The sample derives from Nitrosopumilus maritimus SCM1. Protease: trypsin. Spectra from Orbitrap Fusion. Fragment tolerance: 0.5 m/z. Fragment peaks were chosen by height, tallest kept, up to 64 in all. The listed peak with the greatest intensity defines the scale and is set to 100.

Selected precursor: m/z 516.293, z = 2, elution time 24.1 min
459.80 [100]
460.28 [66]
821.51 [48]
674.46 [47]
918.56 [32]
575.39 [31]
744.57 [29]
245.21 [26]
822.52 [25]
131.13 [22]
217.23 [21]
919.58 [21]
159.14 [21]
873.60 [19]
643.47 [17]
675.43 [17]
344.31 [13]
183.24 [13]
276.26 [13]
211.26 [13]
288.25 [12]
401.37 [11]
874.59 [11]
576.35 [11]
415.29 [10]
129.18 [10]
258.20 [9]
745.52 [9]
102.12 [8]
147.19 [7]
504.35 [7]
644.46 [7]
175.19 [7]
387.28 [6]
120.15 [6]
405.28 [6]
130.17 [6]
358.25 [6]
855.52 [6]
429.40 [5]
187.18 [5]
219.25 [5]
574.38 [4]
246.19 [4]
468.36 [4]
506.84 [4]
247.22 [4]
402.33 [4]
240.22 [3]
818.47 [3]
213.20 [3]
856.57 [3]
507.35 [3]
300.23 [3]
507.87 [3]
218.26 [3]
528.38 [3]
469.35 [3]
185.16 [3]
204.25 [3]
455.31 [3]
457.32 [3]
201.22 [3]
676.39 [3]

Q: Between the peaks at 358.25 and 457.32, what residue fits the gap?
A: Gap: 99.07 | Match: valine (V) | Residue mass: 99.07

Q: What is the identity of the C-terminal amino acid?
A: K, that is, lysine.

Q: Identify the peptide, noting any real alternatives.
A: IPFVAVEEK - 0.99

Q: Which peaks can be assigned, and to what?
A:
mz,ion
147.19,y_1
276.26,y_2
405.28,y_3
504.35,y_4
575.39,y_5
288.25,y_5^2+
674.46,y_6
821.51,y_7
918.56,y_8
459.80,y_8^2+
211.26,b_2
358.25,b_3
457.32,b_4
528.38,b_5
129.18,y_1-18
258.20,y_2-18
387.28,y_3-18
183.24,a_2
429.40,a_4
507.35,precursor-18^2+
120.15,imm(F)
576.35,y_5 13C
675.43,y_6 13C
822.52,y_7 13C
919.58,y_8 13C

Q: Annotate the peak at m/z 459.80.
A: The peak at m/z 459.80 is y_8^2+: the last 8 residues (PFVAVEEK), charge 2+.

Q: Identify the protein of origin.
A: Formyl transferase domain protein (Nmar_0223, A9A2Z1), residues 142 to 150.

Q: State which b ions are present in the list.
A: b2, b3, b4 and b5.